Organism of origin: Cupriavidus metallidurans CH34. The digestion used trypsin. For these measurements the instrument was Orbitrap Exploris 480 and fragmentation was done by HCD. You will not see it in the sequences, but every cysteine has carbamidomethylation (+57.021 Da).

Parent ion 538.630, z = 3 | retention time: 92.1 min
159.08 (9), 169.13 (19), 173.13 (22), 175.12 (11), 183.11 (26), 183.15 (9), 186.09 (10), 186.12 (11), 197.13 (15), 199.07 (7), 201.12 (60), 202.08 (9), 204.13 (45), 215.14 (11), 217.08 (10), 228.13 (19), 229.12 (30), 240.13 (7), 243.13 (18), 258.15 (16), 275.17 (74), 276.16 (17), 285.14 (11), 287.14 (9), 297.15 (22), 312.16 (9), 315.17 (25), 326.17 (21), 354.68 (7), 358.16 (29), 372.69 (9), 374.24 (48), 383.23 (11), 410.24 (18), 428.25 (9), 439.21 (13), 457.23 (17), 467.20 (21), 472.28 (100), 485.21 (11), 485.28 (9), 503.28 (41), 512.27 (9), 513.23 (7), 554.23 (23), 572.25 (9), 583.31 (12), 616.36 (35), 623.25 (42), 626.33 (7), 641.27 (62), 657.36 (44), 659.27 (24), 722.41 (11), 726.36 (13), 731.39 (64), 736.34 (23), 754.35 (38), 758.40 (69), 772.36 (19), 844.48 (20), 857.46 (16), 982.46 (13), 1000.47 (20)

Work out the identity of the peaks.
276.16 is y(2); 472.28 is y(4); 657.36 is y(6); 758.40 is y(7); 857.46 is y(8); 228.13 is b(2); 315.17 is b(3); 428.25 is b(4); 258.15 is y(2)-H2O; 583.31 is y(5)-NH3; 297.15 is b(3)-H2O; 410.24 is b(4)-H2O; 287.14 is TGQ internal; 326.17 is PVE internal

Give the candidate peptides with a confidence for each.
LNSILSEVTGQPVEK (99%)
Further peaks fit a co-eluting peptide: EAFHSSILDLEVAGK/3 at m/z 539.28, with 204.13 is y(2); 275.17 is y(3); 374.24 is y(4); 503.28 is y(5); 572.25 is b(5); 616.36 is y(6); 731.39 is y(7); 772.36 is b(7); 844.48 is y(8); 1000.47 is b(9)